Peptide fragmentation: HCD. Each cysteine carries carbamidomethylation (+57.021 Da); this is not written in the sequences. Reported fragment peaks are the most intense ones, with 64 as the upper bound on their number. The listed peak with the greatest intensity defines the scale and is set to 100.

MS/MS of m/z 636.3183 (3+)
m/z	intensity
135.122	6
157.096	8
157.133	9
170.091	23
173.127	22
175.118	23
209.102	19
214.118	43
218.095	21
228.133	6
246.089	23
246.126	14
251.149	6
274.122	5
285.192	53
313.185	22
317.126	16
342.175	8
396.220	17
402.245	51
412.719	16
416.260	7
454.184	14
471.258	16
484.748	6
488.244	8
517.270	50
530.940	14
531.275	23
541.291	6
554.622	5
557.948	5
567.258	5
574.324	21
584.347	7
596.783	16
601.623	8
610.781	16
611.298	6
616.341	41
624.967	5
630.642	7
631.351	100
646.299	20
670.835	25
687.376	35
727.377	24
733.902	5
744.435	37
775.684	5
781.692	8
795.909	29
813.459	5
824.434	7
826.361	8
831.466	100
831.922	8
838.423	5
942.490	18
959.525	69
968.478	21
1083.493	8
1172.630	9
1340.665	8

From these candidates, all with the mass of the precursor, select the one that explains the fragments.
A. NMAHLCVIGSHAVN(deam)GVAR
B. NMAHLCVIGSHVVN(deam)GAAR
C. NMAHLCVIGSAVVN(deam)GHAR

Choose A, NMAHLCVIGSHAVN(deam)GVAR. For the b and y ions, the match counts are 21 for A, 17 for B and 15 for C.

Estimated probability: 0.99
Fragment assignments: [(175.118, "y1"), (402.245, "y4"), (517.270, "y5"), (616.341, "y6"), (687.376, "y7"), (824.434, "y8"), (412.719, "y8++"), (968.478, "y10"), (484.748, "y10++"), (541.291, "y11++"), (1340.665, "y13"), (670.835, "y13++"), (727.377, "y14++"), (795.909, "y15++"), (530.940, "y15+++"), (554.622, "y16+++"), (246.089, "b2"), (317.126, "b3"), (454.184, "b4"), (567.258, "b5"), (826.361, "b7"), (1083.493, "b10"), (610.781, "b11++"), (646.299, "b12++"), (218.095, "a2"), (630.642, "parent-NH3+++"), (228.133, "internal GVA"), (531.275, "y15+++ 13C")]